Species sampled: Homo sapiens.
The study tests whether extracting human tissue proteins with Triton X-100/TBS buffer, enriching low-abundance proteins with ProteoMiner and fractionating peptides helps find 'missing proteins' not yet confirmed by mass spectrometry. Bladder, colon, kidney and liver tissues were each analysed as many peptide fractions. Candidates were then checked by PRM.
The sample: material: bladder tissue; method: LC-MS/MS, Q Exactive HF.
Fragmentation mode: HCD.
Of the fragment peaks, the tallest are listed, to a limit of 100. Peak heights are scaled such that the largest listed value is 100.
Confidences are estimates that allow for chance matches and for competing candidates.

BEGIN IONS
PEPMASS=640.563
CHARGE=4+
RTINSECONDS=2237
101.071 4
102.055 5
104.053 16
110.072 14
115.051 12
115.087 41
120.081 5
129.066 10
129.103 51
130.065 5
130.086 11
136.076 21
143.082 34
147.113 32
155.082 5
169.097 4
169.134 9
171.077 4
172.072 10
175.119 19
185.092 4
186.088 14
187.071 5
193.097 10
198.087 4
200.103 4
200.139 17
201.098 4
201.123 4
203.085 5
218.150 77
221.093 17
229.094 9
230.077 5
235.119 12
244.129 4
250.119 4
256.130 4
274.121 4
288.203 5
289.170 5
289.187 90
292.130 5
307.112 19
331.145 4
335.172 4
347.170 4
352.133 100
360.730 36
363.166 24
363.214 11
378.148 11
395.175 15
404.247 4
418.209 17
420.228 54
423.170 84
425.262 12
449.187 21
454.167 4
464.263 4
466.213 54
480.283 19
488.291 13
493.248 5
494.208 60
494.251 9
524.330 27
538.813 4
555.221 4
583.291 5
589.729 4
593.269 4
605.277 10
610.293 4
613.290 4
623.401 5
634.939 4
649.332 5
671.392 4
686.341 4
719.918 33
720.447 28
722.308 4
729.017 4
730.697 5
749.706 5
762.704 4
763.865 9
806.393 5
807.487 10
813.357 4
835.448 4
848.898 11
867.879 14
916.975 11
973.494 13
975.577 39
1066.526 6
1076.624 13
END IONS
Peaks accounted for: imm E (102.055); imm H (110.072); a_2+ (115.087); imm Y (136.076); b_2+ (143.082); internal GGG (172.072); y_1+ (175.119); internal AGG (186.088); b_3+ (200.103); internal GGGG (229.094); internal PAS (256.130); y_2+ (288.203); y_6++ (360.730); internal PHK (363.214); y_7++ (404.247); y_3+ (425.262); internal PHKT (464.263); y_13+++ (480.283); y_9++ (488.291); y_4+ (524.330); y_10++ (538.813); y_5+ (623.401); y_17+++ (649.332); y_12++ (671.392); y_13++ (719.918); y_6+ (720.447); y_24+++ (806.393); y_7+ (807.487); b_19-H2O++ (867.879); y_17++ (973.494); y_9+ (975.577); y_19++ (1066.526); y_10+ (1076.624)
Peptide: AAGGGGGGENYDDPHKTPASPVVHIR
Certainty: 0.99
Modifications: none; Cleavages seen: 15 of 25; Source protein: Heterogeneous nuclear ribonucleoprotein L (HNRNPL, P14866); Taxon: Homo sapiens; Observed mass: 2558.223 Da; Residues the ladder does not order: G8-E9, N10-D13, H15-K16, P18-A19